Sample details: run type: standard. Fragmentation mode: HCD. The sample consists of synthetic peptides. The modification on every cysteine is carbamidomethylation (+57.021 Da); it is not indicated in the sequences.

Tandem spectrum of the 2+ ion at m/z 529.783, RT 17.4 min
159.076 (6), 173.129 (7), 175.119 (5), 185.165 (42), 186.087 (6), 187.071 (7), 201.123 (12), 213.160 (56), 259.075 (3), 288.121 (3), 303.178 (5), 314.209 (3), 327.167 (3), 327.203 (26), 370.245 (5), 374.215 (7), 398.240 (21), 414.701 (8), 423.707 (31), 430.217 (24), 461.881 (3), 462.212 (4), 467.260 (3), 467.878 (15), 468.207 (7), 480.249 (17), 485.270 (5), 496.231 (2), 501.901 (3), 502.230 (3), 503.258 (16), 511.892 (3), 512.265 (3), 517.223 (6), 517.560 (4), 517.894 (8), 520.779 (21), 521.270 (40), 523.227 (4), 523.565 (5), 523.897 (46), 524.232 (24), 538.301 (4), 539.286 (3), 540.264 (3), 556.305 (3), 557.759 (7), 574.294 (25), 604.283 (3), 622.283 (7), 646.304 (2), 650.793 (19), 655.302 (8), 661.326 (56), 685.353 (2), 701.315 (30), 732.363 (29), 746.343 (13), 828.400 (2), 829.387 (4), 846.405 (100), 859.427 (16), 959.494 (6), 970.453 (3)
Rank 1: VLNASAEAQR
Confidence: 0.99
Modified residues: none; Calculated mass: 1057.5516 Da; Backbone bonds with an ion: 9 of 9; Order taken from the database: none
What each peak is:
159.076 6 internal-AS
173.129 7 none
175.119 5 y1
185.165 42 a2
186.087 6 internal-NA
187.071 7 none
201.123 12 none
213.160 56 b2
259.075 3 none
288.121 3 internal-SAE
303.178 5 y2
314.209 3 none
327.167 3 none
327.203 26 b3
370.245 5 a4
374.215 7 y3
398.240 21 b4
414.701 8 y8-18^2
423.707 31 y8^2
430.217 24 none
461.881 3 none
462.212 4 none
467.260 3 b5-18
467.878 15 none
468.207 7 none
480.249 17 y9^2
485.270 5 b5
496.231 2 none
501.901 3 none
502.230 3 none
503.258 16 y4
511.892 3 none
512.265 3 none
517.223 6 none
517.560 4 none
517.894 8 none
520.779 21 prec-18^2
521.270 40 prec-17^2
523.227 4 none
523.565 5 none
523.897 46 none
524.232 24 none
538.301 4 b6-18
539.286 3 b6-17
540.264 3 none
556.305 3 b6
557.759 7 none
574.294 25 y5
604.283 3 none
622.283 7 none
646.304 2 none
650.793 19 none
655.302 8 none
661.326 56 y6
685.353 2 b7
701.315 30 none
732.363 29 y7
746.343 13 none
828.400 2 y8-18
829.387 4 y8-17
846.405 100 y8
859.427 16 none
959.494 6 y9
970.453 3 none